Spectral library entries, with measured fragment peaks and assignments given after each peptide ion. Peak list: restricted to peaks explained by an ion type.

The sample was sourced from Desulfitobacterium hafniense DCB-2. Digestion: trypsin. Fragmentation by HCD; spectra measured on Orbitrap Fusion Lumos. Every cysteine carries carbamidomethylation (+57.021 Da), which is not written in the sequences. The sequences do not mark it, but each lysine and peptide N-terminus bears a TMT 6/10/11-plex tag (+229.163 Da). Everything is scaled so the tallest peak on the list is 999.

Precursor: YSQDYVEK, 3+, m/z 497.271
101.071	12	imm Q
102.055	14	imm E
136.076	578	imm Y
230.171	182	intact tag
244.159	28	y2-H2O^2
365.241	38	a1
376.278	300	y1
393.236	125	b1
452.273	20	a2
462.257	34	b2-H2O
480.268	126	b2
487.310	91	y2-H2O
505.321	648	y2
580.332	32	a3
590.317	11	b3-H2O
604.390	223	y3
608.327	111	b3
706.328	50	b4-NH3
723.355	999	b4
767.454	20	y4
858.424	70	a5
886.419	112	b5
Match confidence: confident

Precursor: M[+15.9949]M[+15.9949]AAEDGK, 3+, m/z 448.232
102.055	94	imm E
230.171	680	intact tag
376.277	516	y1
377.207	999	b1
433.299	602	y2
524.244	343	b2
531.282	156	b3-CH4SO
548.327	371	y3
595.282	130	b3
602.319	128	b4-CH4SO
659.359	182	y4-H2O
677.372	182	y4
Match confidence: confident